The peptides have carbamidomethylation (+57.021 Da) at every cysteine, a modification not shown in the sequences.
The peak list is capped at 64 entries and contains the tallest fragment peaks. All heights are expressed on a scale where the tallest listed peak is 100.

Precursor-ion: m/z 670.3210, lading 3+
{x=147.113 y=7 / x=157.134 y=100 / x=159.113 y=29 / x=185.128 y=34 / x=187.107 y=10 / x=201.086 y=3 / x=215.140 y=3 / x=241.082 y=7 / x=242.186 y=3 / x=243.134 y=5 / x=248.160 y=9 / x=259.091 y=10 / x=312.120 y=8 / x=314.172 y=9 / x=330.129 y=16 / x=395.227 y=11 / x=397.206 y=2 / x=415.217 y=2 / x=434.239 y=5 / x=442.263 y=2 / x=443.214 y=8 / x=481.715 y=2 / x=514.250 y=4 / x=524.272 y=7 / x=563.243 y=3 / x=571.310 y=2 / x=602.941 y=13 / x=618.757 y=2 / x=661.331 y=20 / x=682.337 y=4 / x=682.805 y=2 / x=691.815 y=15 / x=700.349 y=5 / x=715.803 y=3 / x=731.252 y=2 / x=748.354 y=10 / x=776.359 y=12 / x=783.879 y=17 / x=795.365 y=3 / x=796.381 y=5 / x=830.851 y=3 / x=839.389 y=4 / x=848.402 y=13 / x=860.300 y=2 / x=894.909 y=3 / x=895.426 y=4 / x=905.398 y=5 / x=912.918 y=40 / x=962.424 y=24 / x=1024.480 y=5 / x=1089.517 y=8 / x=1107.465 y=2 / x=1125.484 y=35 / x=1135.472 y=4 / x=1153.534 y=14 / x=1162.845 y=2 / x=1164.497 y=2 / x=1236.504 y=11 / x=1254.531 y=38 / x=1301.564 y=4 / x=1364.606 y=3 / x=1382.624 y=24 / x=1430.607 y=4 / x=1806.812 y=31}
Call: ALEEAIKEYGEDHEFTK
Est. probability: 0.99
Lower-ranked matches: none
Modified residues: none
Calculated monoisotopic mass: 2007.9426 Da
Precursor error: -0.7 ppm
Intensity explained: 80%
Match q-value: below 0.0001
Organism: Sordaria macrospora
Neutral mass: 2007.941 Da
Peaks accounted for: y1 = 147.113, a2 = 157.134, b2 = 185.128, internal-EA = 201.086, internal-LE-CO = 215.140, internal-EE-H2O = 241.082, internal-IK = 242.186, internal-LE = 243.134, y2 = 248.160, internal-EE = 259.091, internal-EEA-H2O = 312.120, b3 = 314.172, internal-EEA = 330.129, y3 = 395.227, a4 = 415.217, internal-EAIK = 442.263, b4 = 443.214, y8++ = 481.715, b5 = 514.250, y4 = 524.272, y9++ = 563.243, y10-H2O++ = 618.757, y5 = 661.331, y11-H2O++ = 682.805, y11++ = 691.815, y12++ = 748.354, y6 = 776.359, y13++ = 783.879, y14-H2O++ = 839.389, y14++ = 848.402, y7 = 905.398, y15++ = 912.918, y8 = 962.424, y9-H2O = 1107.465, y9 = 1125.484, y10-H2O = 1236.504, y10 = 1254.531, y11-H2O = 1364.606, y11 = 1382.624, y15-H2O = 1806.812

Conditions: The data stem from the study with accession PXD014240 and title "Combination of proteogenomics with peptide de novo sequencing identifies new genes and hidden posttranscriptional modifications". Sample source (organism): Sordaria macrospora. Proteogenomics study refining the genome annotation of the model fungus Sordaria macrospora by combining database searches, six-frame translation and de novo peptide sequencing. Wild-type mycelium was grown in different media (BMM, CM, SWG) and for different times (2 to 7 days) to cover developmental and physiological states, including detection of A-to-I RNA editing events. Conditions of this sample: strain: R19027 (wild type); genotype: wild type; genome: PRJNA391581; material: mycelium; time: 7 days; medium: BMM liquid medium; method: trypsin digestion, pH 8. Protein digestion was performed with trypsin.